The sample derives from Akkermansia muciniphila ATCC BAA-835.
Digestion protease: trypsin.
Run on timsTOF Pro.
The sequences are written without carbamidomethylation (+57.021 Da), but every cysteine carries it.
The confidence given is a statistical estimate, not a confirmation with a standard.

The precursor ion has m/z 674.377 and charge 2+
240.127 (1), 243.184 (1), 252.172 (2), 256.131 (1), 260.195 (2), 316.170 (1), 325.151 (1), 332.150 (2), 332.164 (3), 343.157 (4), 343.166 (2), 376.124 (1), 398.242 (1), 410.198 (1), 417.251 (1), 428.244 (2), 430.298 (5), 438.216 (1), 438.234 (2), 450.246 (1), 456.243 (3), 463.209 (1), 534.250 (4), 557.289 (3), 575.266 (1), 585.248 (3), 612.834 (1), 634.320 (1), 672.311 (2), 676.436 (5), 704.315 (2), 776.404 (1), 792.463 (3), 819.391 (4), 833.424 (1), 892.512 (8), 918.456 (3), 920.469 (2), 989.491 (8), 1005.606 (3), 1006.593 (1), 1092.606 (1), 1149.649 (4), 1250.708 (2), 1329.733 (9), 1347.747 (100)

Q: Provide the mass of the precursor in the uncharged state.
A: Using (m/z − 1.00728) × 2, the mass is 1346.739 Da.

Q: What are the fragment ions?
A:
- y2 +LK, 260.195
- y4 +AV, 430.298
- y6 +FV, 676.436
- y8 +TD, 892.512
- y9 +L, 1005.606
- y11 +GS, 1149.649
- y12 +T, 1250.708
- b3 +PTG, 256.131
- b4 +S, 343.157
- b5 +L, 456.243
- b6 +T, 557.289
- b7 +D, 672.311
- b8 +F, 819.391
- b9 +V, 918.456
- b10 +A, 989.491
- b4-H2O, 325.151
- b5-H2O, 438.234
- precursor, 1347.747
- int. FVAV, 417.251

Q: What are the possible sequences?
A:
1. PTGSLTDFVAVLK, confident, 99%

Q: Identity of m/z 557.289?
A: The signal at m/z 557.289 is annotated b6: the first 6 residues (PTGSLT), charge 1+.

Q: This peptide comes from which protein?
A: Glyceraldehyde-3-phosphate dehydrogenase (Amuc_1417, B2UKW7), residues 236 to 248.